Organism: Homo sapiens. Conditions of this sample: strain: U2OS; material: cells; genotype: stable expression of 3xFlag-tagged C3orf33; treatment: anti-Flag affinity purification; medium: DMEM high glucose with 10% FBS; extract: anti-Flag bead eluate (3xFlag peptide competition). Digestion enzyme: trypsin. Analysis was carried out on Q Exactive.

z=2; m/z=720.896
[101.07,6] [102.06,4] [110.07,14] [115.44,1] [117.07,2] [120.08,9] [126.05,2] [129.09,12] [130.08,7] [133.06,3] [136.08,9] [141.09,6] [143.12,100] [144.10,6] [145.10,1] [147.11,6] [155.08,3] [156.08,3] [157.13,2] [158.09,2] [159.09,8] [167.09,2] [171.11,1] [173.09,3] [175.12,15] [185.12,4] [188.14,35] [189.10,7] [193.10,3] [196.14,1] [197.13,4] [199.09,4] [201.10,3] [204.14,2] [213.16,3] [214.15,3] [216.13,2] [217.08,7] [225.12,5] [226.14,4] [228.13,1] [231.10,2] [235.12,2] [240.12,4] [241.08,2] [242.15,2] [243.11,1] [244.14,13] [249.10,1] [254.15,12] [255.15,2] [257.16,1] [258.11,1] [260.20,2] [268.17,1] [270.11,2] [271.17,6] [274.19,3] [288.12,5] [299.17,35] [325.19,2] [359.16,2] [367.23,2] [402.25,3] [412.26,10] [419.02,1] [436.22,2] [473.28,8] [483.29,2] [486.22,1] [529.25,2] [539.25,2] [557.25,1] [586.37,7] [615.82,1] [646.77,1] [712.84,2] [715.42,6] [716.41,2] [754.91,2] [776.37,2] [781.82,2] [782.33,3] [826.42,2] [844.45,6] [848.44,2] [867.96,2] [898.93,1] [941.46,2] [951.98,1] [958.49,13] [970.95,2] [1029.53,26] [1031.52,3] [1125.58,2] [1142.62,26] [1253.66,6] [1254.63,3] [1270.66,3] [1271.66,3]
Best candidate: [Carbamidomethyl]-LQLANEEIAQVR, 90%
Elemental formula: C61H105N19O21
Explained intensity: 49%
Protein: Transforming acidic coiled-coil-containing protein 3 (TACC3, Q9Y6A5)
Residues: 775-786
Species: Homo sapiens
Annotation: {"175.12": "y1", "274.19": "y2", "402.25": "y3", "586.37": "y5", "715.42": "y6", "844.45": "y7", "958.49": "y8", "1029.53": "y9", "1142.62": "y10", "171.11": "b1", "299.17": "b2", "412.26": "b3", "483.29": "b4", "158.09": "y1-NH3", "257.16": "y2-NH3", "941.46": "y8-NH3", "1125.58": "y10-NH3", "1253.66": "y11-NH3", "143.12": "a1", "214.15": "internal-QL-CO", "228.13": "internal-QV", "242.15": "internal-QL", "486.22": "internal-NEEI", "101.07": "imm Q", "102.06": "imm E"}